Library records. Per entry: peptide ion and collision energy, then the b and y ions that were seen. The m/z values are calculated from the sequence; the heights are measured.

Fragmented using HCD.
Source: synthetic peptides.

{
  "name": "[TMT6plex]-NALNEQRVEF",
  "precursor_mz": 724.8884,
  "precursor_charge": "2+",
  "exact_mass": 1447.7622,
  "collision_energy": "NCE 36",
  "m_z": [166.086,295.129,344.213,415.250,528.334,550.298,577.828,642.377,678.357,771.420,807.400,899.478,921.442,1034.526,1105.564],
  "RelativeIntensity": [110,30,629,789,659,120,90,999,869,849,110,310,270,290,420],
  "annotation": ["y1","y2","b1","b2","b3","y4","b8(2+)","b4","y5","b5","y6","b6","y7","y8","y9"]
}

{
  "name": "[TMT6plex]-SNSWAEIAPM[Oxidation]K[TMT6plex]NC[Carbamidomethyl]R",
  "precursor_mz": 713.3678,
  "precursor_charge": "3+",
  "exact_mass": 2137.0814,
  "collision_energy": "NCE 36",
  "m_z": [175.119,317.202,335.150,403.729,431.245,449.193,518.277,525.773,561.292,617.833,682.355,704.357,717.873,775.394,806.450,854.429,902.477,904.436,911.451,953.486,982.492,1017.520,1050.539,1088.557,1121.576,1234.660],
  "RelativeIntensity": [440,160,30,50,120,50,240,60,40,50,50,300,20,370,40,10,30,999,30,60,150,240,100,250,50,20],
  "annotation": ["y1","b1","y2","y4(2+)","b2","y3","b3","y6(2+)","y7(2+)","y8(2+)","y9(2+)","b4","y10(2+)","b5","y4","y12(2+)","b12(2+)","b6","y13(2+)","y5","b13(2+)","b7","y6","b8","y7","y8"]
}

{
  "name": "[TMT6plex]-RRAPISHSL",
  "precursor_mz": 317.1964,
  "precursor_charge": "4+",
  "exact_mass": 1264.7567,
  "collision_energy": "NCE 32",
  "m_z": [110.071,132.102,181.462,219.134,237.492,271.690,275.187,304.198,307.208,349.884,355.735,378.895,386.271,412.277,455.793,542.372],
  "RelativeIntensity": [999,150,60,90,20,40,20,60,20,20,90,40,20,70,190,10],
  "annotation": ["imm(H)","y1","b2(3+)","y2","b4(3+)","b2(2+)","b5(3+)","b6(3+)","b3(2+)","b7(3+)","b4(2+)","b8(3+)","b1","b5(2+)","b6(2+)","b2"]
}

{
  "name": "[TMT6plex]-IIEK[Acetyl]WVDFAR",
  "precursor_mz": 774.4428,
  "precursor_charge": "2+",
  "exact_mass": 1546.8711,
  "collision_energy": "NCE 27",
  "m_z": [175.119,246.156,343.254,393.224,456.338,471.287,508.251,520.821,578.334,585.381,607.320,755.486,793.399,941.566,963.505,1040.634,1092.547,1155.661,1205.631,1302.729,1373.767],
  "RelativeIntensity": [170,30,490,999,160,50,60,40,40,180,40,150,90,100,130,100,120,549,270,30,60],
  "annotation": ["y1","y2","b1","y3","b2","b5(2+)","y4","b6(2+)","b7(2+)","b3","y5","b4","y6","b5","y7","b6","y8","b7","y9","b8","b9"]
}

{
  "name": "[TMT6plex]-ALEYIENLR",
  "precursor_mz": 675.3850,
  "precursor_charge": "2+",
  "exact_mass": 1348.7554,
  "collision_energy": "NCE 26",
  "m_z": [175.119,301.207,402.246,414.291,543.334,706.397,807.436,819.481,936.479,948.524,1049.563,1062.567,1175.651],
  "RelativeIntensity": [999,999,999,666,999,999,999,999,666,999,666,666,333],
  "annotation": ["y1","b1","y3","b2","b3","b4","y6","b5","y7","b6","y8","b7","b8"]
}

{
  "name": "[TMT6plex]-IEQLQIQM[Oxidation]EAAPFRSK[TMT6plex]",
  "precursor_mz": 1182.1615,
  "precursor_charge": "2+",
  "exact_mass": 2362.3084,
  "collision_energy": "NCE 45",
  "m_z": [343.254,376.276,463.308,472.297,600.355,619.409,713.440,766.477,841.498,863.530,934.567,954.582,1005.604,1082.641,1134.647],
  "RelativeIntensity": [599,200,290,989,999,50,430,20,539,160,90,140,230,60,110],
  "annotation": ["b1","y1","y2","b2","b3","y3","b4","y4","b5","y5","y6","b6","y7","b7","y8"]
}

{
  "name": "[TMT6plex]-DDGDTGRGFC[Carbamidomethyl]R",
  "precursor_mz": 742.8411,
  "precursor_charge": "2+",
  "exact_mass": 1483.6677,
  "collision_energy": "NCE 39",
  "m_z": [175.119,335.150,345.197,427.208,460.224,473.725,482.218,502.236,513.233,517.246,539.240,570.746,575.770,632.273,655.785,733.320,790.342,853.410,968.437,1025.458,1140.485],
  "RelativeIntensity": [729,70,549,679,839,70,100,40,509,110,390,250,70,999,150,140,150,150,40,90,30],
  "annotation": ["y1","y2","b1","y7(2+)","b2","b7(2+)","y3","b8(2+)","y9(2+)","b3","y4","y10(2+)","b9(2+)","b4","b10(2+)","b5","b6","y7","y8","y9","y10"]
}

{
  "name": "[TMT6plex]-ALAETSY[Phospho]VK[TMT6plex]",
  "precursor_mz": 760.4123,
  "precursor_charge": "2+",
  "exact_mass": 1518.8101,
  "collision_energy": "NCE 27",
  "m_z": [301.207,376.276,414.291,475.344,485.328,614.371,715.419,718.374,802.451,805.406,906.453,1035.496,1045.480,1106.533,1144.549,1219.617],
  "RelativeIntensity": [859,999,889,240,759,789,340,180,140,360,549,230,130,420,280,280],
  "annotation": ["b1","y1","b2","y2","b3","b4","b5","y3","b6","y4","y5","y6","b7","y7","b8","y8"]
}

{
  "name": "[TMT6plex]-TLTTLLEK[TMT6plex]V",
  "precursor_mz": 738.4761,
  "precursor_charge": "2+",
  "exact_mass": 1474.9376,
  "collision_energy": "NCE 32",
  "m_z": [331.218,444.302,475.344,545.350,604.387,646.397,679.937,717.471,759.481,830.555,872.565,931.603,1001.608,1032.650,1145.734],
  "RelativeIntensity": [599,539,599,400,380,330,999,519,460,270,330,320,350,410,280],
  "annotation": ["b1","b2","y2","b3","y3","b4","b8(2+)","y4","b5","y5","b6","y6","b7","y7","y8"]
}

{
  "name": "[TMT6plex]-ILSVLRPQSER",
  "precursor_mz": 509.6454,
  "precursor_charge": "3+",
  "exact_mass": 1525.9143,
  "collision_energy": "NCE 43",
  "m_z": [175.119,304.162,308.656,343.254,386.707,391.194,443.249,456.338,492.783,504.842,519.252,536.299,543.370,568.871,592.841,612.387,616.305,642.439,676.909,755.523],
  "RelativeIntensity": [999,60,140,440,20,140,20,380,30,20,120,90,749,70,190,40,889,320,90,80],
  "annotation": ["y1","y2","y5(2+)","b1","y6(2+)","y3","y7(2+)","b2","y8(2+)","b7(2+)","y4","y9(2+)","b3","b8(2+)","y10(2+)","b9(2+)","y5","b4","b10(2+)","b5"]
}

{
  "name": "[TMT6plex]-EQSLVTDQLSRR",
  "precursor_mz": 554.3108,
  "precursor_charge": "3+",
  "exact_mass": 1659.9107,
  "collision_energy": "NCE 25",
  "m_z": [175.119,266.172,330.201,359.213,387.714,418.252,438.238,487.271,487.773,531.336,544.315,574.303,587.831,651.860,659.395,687.387,743.907,786.456,875.469,887.504,1002.531,1130.589],
  "RelativeIntensity": [190,10,999,40,40,40,40,20,20,30,70,100,20,50,30,170,270,110,20,30,330,10],
  "annotation": ["y1","y4(2+)","y5(2+)","b1","y6(2+)","y3","y7(2+)","b2","y8(2+)","y4","y9(2+)","b3","y10(2+)","y11(2+)","y5","b4","b11(2+)","b5","y7","b6","b7","b8"]
}

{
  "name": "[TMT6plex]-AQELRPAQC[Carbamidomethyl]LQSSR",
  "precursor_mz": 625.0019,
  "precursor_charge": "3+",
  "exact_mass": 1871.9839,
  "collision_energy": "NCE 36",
  "m_z": [175.119,301.207,349.183,414.250,429.266,477.242,523.756,558.308,562.325,590.326,642.340,658.349,671.393,698.882,750.356,762.911,786.899,806.427,849.943,878.415,949.452,1046.505],
  "RelativeIntensity": [363,182,91,454,272,91,182,908,182,182,363,999,182,182,182,272,182,182,272,182,91,726],
  "annotation": ["y1","b1","y3","b5(2+)","b2","y4","y9(2+)","b3","b8(2+)","y5","b9(2+)","y11(2+)","b4","b10(2+)","y6","b11(2+)","y13(2+)","b12(2+)","b13(2+)","y7","y8","y9"]
}

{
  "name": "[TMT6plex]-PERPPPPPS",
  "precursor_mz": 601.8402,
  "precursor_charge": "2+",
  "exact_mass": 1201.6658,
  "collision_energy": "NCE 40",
  "m_z": [203.103,300.155,327.223,355.213,397.208,403.740,452.266,456.266,494.261,500.793,549.319,591.314,612.367,709.419,747.415,876.457],
  "RelativeIntensity": [260,562,52,166,458,343,999,156,385,687,114,229,104,73,94,135],
  "annotation": ["y2","y3","b1","b4(2+)","y4","b5(2+)","b6(2+)","b2","y5","b7(2+)","b8(2+)","y6","b3","b4","y7","y8"]
}